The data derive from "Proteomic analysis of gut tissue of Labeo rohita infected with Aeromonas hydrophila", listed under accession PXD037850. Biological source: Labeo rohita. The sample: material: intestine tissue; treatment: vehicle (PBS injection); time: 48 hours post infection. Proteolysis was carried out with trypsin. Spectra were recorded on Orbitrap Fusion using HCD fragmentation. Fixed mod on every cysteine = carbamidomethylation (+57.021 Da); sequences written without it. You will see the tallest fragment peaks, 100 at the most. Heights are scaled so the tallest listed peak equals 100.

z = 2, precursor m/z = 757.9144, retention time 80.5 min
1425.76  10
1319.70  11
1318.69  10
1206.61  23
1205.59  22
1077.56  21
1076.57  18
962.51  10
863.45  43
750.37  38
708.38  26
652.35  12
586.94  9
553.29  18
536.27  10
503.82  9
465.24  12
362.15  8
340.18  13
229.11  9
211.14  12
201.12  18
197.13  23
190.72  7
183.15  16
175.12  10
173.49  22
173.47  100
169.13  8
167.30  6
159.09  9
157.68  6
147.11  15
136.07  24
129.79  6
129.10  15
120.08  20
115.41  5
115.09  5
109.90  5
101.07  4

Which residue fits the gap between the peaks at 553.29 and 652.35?
The difference is 99.06, which corresponds to valine (V), residue mass 99.07.

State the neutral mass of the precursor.
1513.814 Da, obtained as 2 × (m/z − 1.00728).

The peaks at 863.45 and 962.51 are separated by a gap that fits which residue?
A difference of 99.06 is observed; it matches valine (V), residue mass 99.07.

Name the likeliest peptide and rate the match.
1. VPIENVIGEVGGGFK, probability 99%

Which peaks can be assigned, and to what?
  120.08 immonium F
  129.10 y1-H2O
  147.11 y1
  169.13 a2
  183.15 int(PI-CO)
  197.13 b2
  201.12 int(EV-CO)
  211.14 int(PI)
  229.11 int(EV)
  340.18 int(PIE)
  465.24 y5
  536.27 b5-NH3
  553.29 b5
  652.35 b6
  708.38 y14^2
  750.37 y8
  863.45 y9
  962.51 y10
  1076.57 y11
  1205.59 y12
  1206.61 y12+i
  1318.69 y13

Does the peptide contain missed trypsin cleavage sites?
Missed sites: 0.

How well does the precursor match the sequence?
The calculated m/z equals 757.9143; accordingly, the error equals +0.1 ppm.

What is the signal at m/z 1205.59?
What appears at m/z 1205.59 is y12, namely the last 12 residues (ENVIGEVGGGFK), charge 1+.